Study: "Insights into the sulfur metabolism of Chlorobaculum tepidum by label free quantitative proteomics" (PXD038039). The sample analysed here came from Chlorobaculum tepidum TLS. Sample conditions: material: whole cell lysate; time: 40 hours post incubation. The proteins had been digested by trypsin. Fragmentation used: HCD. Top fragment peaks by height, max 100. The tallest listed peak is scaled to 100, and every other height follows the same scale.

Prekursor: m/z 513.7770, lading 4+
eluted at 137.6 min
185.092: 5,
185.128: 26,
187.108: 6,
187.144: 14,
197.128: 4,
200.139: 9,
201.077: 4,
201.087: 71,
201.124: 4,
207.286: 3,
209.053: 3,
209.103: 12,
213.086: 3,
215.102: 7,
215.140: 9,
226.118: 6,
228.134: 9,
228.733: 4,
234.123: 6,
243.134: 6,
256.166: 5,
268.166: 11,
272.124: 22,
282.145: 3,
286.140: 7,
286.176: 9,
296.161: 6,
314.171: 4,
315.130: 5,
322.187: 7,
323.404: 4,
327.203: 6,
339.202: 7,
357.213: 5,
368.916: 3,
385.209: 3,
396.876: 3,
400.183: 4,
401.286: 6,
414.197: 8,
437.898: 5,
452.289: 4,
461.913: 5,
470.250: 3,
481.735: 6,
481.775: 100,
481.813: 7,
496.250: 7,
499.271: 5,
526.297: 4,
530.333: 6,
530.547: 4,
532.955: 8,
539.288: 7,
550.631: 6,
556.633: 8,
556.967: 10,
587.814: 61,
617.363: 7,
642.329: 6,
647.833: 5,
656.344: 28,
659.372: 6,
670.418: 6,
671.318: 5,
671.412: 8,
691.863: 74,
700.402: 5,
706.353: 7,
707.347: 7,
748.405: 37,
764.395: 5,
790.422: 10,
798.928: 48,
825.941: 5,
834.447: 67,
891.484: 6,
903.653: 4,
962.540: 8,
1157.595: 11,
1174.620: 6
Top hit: AEALATIAHPDFREEILR (0.99)
Modified residues: none
Elemental formula: C91H146N26O28
Precursor mass error: -0.5 ppm
Matched intensity: 77%
Protein match: 4-hydroxybutyrate coenzyme A transferase (cat2, Q8KGD9)
Stretches of unproven order: A1-E2, F12-R13, I16-R18
Peak identities:
- int(PD-28), 185.092
- int(AL), 185.128
- int(TI-28), 187.144
- int(TI-18), 197.128
- b2, 201.087
- int(AH), 209.103
- int(PD), 213.086
- int(TI), 215.140
- int(EI), 243.134
- int(ALA), 256.166
- int(LAT-18), 268.166
- b3, 272.124
- int(LAT), 286.176
- int(EAL-18), 296.161
- int(EAL), 314.171
- int(IAH), 322.187
- a4, 357.213
- b4, 385.209
- y3, 401.286
- y10^3+, 437.898
- y7^2+, 481.775
- y12^3+, 499.271
- y4, 530.333
- y13^3+, 532.955
- y8^2+, 539.288
- y14^3+, 556.633
- y14^3+ 13C, 556.967
- y9^2+, 587.814
- y10-17^2+, 647.833
- y10^2+, 656.344
- y5, 659.372
- y11^2+, 691.863
- y12^2+, 748.405
- y13-17^2+, 790.422
- y13^2+, 798.928
- y14-17^2+, 825.941
- y14^2+, 834.447
- y7, 962.540
- y9-17, 1157.595
- y9, 1174.620